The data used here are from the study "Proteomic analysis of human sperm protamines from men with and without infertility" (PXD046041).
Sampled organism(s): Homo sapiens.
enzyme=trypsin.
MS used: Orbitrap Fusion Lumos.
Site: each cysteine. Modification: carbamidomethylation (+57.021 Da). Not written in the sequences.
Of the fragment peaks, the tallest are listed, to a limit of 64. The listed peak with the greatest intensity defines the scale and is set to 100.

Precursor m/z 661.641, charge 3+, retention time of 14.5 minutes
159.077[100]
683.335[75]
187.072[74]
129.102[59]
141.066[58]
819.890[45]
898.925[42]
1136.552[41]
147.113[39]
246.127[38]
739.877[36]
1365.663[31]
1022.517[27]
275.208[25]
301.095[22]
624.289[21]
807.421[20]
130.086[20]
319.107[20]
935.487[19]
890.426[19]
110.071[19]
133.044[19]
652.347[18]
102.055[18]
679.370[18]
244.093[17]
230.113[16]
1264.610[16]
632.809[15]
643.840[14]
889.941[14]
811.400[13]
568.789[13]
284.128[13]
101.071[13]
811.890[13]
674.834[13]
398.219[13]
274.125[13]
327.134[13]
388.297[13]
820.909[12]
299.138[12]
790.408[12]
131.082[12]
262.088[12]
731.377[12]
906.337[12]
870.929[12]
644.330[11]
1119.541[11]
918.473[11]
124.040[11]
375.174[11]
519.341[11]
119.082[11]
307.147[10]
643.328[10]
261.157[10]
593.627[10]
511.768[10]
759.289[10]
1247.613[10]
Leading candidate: GEGTCITQNSQQCMLKK
Confidence in the match: almost certain, 99%
Close rivals: n/a
Calculated mass: 1981.9020 Da
Share of listed intensity explained: 75%
Bonds covered: 15 of 16
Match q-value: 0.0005
Neutral mass: 1981.901 Da
Order not fixed by the main ion series: G1-E2
Annotation: 101.071 [Imm-Q] | 102.055 [Imm-E] | 129.102 [y1-H2O] | 130.086 [y1-NH3] | 133.044 [Imm-C(cam)] | 147.113 [y1] | 159.077 [a2] | 187.072 [b2] | 230.113 [int(TQ)] | 244.093 [b3] | 246.127 [int(CI-CO)] | 262.088 [int(TC)] | 274.125 [int(CI)] | 275.208 [y2] | 301.095 [int(GTC-H2O)] | 319.107 [int(GTC)] | 327.134 [b4-H2O] | 388.297 [y3] | 511.768 [y8²⁺] | 519.341 [y4] | 568.789 [y9²⁺] | 624.289 [y10-NH3²⁺] | 632.809 [y10²⁺] | 674.834 [y11-NH3²⁺] | 679.370 [y5] | 683.335 [y11²⁺] | 731.377 [y12-NH3²⁺] | 739.877 [y12²⁺] | 790.408 [y6-NH3] | 807.421 [y6] | 819.890 [y13²⁺] | 890.426 [y15-NH3²⁺] | 898.925 [y15²⁺] | 935.487 [y7] | 1022.517 [y8] | 1119.541 [y9-NH3] | 1136.552 [y9] | 1264.610 [y10] | 1365.663 [y11]